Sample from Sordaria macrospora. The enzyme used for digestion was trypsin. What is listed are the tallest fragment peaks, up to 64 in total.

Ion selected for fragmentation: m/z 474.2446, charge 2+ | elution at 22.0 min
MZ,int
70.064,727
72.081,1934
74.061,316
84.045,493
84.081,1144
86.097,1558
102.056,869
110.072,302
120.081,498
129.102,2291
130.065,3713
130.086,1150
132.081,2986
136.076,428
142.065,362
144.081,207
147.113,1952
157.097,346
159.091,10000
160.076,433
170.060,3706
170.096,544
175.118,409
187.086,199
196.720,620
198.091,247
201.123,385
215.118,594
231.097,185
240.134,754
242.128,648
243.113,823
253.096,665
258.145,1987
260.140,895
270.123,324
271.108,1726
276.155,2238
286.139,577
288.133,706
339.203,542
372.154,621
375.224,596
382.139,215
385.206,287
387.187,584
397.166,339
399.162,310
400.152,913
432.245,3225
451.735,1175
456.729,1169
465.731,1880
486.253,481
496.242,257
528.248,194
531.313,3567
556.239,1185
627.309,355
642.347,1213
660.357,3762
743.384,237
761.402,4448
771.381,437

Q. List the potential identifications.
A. {"WTEVGVEK": 0.99}

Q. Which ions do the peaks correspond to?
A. 147.113 (y1+ +K); 276.155 (y2+ +E); 375.224 (y3+ +V); 432.245 (y4+ +G); 531.313 (y5+ +V); 660.357 (y6+ +E); 761.402 (y7+ +T); 288.133 (b2+ +WT); 129.102 (y1-H2O+); 130.086 (y1-NH3+); 258.145 (y2-H2O+); 642.347 (y6-H2O+); 270.123 (b2-H2O+); 399.162 (b3-H2O+); 260.140 (a2+); 465.731 (precursor-NH3++); 157.097 (internal VG); 231.097 (internal TE); 286.139 (internal EVG); 385.206 (internal EVGV); 387.187 (internal TEVG); 72.081 (V immonium); 74.061 (T immonium); 84.045 (E-H2O immonium); 84.081 (K-NH3 immonium); 102.056 (E immonium); 159.091 (W immonium)

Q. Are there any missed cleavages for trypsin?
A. No missed sites.